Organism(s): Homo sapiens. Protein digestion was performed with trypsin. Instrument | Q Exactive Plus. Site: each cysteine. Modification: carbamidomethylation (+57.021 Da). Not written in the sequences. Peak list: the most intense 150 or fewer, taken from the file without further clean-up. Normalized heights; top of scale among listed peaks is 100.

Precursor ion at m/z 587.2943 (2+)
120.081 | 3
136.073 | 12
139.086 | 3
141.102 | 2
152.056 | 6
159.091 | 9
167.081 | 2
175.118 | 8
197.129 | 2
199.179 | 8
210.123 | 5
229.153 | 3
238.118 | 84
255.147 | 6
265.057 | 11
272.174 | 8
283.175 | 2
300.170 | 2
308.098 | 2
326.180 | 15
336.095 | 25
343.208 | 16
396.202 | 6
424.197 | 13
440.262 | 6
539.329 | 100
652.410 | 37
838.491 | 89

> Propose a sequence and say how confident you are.
S[Phospho]PAWIPVPAR [99%]

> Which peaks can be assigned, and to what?
159.091 -> imm. W, 167.081 -> b2-H3PO4, 175.118 -> y1, 197.129 -> internal-PV, 238.118 -> b3-H3PO4, 265.057 -> b2, 272.174 -> internal-WI-CO, 300.170 -> internal-WI, 308.098 -> a3, 326.180 -> y3-NH3, 336.095 -> b3, 343.208 -> y3, 424.197 -> b4-H3PO4, 539.329 -> y5, 652.410 -> y6, 838.491 -> y7

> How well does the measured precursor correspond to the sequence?
The m/z calculates to 587.2944, so the error is -0.3 ppm.

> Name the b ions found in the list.
b2 and b3.

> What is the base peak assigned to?
The signal at m/z 539.329 corresponds to y5, namely the last 5 residues (PVPAR), charge 1+.

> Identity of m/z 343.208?
m/z: 343.208 | Ion: y3 | Description: the last 3 residues (PAR), charge 1+